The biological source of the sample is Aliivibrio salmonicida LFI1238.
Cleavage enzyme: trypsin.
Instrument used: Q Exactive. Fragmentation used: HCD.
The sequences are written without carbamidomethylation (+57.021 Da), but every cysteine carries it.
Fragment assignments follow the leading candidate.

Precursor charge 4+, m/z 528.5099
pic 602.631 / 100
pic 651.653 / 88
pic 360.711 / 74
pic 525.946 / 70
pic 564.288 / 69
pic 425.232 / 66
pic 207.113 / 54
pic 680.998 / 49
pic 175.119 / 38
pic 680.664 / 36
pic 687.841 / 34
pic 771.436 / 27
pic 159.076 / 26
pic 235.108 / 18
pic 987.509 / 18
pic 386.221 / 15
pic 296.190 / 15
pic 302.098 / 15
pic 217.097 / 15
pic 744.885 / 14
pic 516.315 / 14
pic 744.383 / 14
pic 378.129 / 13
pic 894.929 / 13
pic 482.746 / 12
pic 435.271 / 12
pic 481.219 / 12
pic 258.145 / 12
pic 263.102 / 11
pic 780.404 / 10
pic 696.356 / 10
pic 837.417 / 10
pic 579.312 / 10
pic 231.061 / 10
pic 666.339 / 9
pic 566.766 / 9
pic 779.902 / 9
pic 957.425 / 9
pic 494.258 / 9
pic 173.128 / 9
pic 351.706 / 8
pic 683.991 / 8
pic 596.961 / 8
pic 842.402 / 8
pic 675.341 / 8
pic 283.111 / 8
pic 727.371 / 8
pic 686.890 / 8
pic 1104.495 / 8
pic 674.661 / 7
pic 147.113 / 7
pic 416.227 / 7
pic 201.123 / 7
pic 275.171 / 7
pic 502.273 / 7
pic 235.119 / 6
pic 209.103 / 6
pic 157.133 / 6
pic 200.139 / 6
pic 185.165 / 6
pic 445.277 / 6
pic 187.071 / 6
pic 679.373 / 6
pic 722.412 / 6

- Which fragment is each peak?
  175.119 [y1 +R], 435.271 [y3 +FI], 296.190 [y4^2 +R], 360.711 [y5^2 +E], 425.232 [y6^2 +E], 482.746 [y7^2 +D], 696.356 [y11^2], 525.946 [y13^3 +AI], 564.288 [y14^3 +D], 602.631 [y15^3 +D], 651.653 [y16^3 +F], 680.664 [y17^3 +S], 159.076 [b2 +AS], 351.706 [y5-H2O^2], 416.227 [y6-H2O^2], 687.841 [y11-NH3^2], 744.383 [y12-NH3^2], 779.902 [y13-NH3^2], 837.417 [y14-NH3^2], 894.929 [y15-NH3^2], 187.071 [internal DA], 207.113 [internal SF-CO], 217.097 [internal SF-H2O], 231.061 [internal DD], 235.108 [internal SF], 263.102 [internal FD], 302.098 [internal DDA], 378.129 [internal FDD], 680.998 [y17^3 M+1], 744.885 [y12-NH3^2 M+1], 780.404 [y13-NH3^2 M+1]

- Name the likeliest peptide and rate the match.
  ASFDDAIAAREDEERFIR - almost certain

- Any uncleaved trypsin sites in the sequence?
  2 left uncut: after R10 and R15.

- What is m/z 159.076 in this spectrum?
  m/z 159.076 is identified as b2, representing the first 2 residues (AS), charge 1+.

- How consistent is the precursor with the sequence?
  Theory gives m/z 528.5093; the error is then +1.2 ppm.

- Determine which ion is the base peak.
  m/z 602.631 corresponds to y15^3, i.e. the last 15 residues (DDAIAAREDEERFIR), charge 3+.